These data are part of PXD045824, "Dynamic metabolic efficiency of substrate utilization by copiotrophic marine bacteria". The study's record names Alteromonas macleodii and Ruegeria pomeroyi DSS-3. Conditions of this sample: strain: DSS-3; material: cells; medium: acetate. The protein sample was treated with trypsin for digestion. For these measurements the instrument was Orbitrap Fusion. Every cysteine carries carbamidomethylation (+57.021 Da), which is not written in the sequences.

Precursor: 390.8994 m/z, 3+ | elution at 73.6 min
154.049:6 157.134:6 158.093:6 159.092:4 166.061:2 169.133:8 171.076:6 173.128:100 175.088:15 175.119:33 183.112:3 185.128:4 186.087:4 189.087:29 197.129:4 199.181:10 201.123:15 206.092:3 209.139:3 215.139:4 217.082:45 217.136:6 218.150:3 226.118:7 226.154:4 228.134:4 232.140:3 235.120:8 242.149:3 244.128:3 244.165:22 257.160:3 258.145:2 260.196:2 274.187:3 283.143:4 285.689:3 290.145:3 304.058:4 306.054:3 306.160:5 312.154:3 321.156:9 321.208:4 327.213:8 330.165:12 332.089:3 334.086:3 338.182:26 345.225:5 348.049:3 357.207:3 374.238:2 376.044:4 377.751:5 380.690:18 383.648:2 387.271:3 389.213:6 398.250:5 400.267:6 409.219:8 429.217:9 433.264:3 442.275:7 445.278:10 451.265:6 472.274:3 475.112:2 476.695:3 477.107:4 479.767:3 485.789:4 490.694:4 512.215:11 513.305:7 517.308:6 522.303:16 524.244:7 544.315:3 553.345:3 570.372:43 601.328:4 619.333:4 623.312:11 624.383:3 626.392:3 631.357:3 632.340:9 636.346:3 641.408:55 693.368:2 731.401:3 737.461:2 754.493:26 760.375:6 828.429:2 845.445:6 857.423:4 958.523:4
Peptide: SLSELAGLRPK (prob. 99%)
Mods: none | Elemental formula: C51H91N15O16 | Monoisotopic mass: 1169.6768 Da | Error: -0.4 ppm | Share of listed intensity explained: 40% | Cleavages seen: 7 of 10 | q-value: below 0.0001 | Species: Ruegeria pomeroyi
Assignments: 173.13 a2+, 183.11 b2-H2O+, 201.12 b2+, 226.15 y2-H2O+, 242.15 int LAG, 244.17 y2+, 285.69 y5++, 312.15 int LSE-H2O, 321.21 y6++, 327.21 int GLR, 330.17 int LSE, 377.75 y7++, 398.25 int AGLR, 400.27 y3+, 433.26 y8-H2O++, 442.28 y8++, 485.79 y9++, 553.35 y5-NH3+, 570.37 y5+, 624.38 y6-NH3+, 641.41 y6+, 737.46 y7-NH3+, 754.49 y7+
Further peaks fit a co-eluting peptide: AMLPHVDSFR (3+, m/z 391.53): 175.12 y1+, 409.22 y3+, 524.24 y4+, 623.31 y5+, 760.38 y6+, 857.42 y7+